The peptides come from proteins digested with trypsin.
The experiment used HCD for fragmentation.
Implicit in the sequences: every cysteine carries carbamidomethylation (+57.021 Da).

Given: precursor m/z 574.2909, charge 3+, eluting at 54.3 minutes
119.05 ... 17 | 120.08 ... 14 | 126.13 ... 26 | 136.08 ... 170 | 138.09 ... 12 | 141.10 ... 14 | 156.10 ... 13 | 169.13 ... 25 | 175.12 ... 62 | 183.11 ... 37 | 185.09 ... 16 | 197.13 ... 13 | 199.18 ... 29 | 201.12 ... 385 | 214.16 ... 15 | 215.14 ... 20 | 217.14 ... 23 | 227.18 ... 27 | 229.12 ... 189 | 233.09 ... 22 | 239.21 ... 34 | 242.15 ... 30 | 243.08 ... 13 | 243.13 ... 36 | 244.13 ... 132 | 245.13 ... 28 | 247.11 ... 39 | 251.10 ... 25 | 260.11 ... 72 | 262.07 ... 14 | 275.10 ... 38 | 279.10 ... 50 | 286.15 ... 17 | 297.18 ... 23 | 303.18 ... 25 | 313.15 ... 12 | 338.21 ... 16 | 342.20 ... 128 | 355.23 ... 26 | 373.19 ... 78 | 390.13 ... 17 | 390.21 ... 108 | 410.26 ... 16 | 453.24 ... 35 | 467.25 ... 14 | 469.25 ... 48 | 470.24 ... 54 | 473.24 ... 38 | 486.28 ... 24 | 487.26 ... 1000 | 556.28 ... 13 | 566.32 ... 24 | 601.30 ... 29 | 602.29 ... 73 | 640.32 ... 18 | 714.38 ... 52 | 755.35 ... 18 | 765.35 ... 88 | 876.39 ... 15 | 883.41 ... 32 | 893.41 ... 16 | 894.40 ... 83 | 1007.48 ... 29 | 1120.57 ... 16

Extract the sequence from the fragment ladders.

Given a precursor m/z of 574.2909 and a charge of 3+, the neutral mass equals 1719.851 Da.

y ladder from the C-terminus, baseline water + proton = 19.018:
y1 175.12: +156.10 = R
y2 303.18: +128.06 = Q
y3 390.21: +87.03 = S
y4 487.26: +97.05 = P
y5 602.29: +115.03 = D
y6 765.35: +163.06 = Y
y7 894.40: +129.05 = possibly E
y8 1007.48: +113.08 = L/I
y9 1120.57: +113.09 = L/I
Gap from the last y ion to MH+: 600.29 = an unresolved gap

Starting from a proton (1.007), the b series reads from the N-terminus:
b2 229.12: +228.11 = tentatively D + L/I, or E + V, or M + P, order unknown
b3 342.20: +113.08 = L/I
b4 473.24: +131.04 = M
b5 601.30: +128.06 = Q
b6 714.38: +113.08 = L/I

These singly charged ions give only part of the sequence: [228.11]LMQLL[129.05]YDPSQR. L is written for L/I.

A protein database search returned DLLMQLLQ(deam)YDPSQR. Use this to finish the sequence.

- DL: calculated 228.111, observed 228.11
- Q(deam): calculated 129.043, observed 129.05
Whole peptide: calculated 1719.850 Da, measured 1719.851.

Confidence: near certain, 99%
Ions assigned: {"136.08": "imm. Y", "175.12": "y(1)", "185.09": "int. PS", "199.18": "int. LL-CO", "201.12": "a(2)", "214.16": "int. QL-CO", "215.14": "int. LQ(deam)-CO", "217.14": "int. LM-CO", "227.18": "int. LL", "229.12": "b(2)", "242.15": "int. QL", "243.13": "int. LQ(deam)", "244.13": "y(4)(2+)", "245.13": "int. LM", "251.10": "int. YD-CO", "260.11": "int. MQ", "279.10": "int. YD", "286.15": "y(2)-NH3", "303.18": "y(2)", "313.15": "int. PSQ", "342.20": "b(3)", "355.23": "int. QLL", "373.19": "int. LMQ", "390.21": "y(3)", "469.25": "y(4)-H2O", "470.24": "y(4)-NH3", "473.24": "b(4)", "486.28": "int. LLMQ", "487.26": "y(4)", "601.30": "b(5)", "602.29": "y(5)", "714.38": "b(6)", "765.35": "y(6)", "876.39": "y(7)-H2O", "894.40": "y(7)", "1007.48": "y(8)", "1120.57": "y(9)"}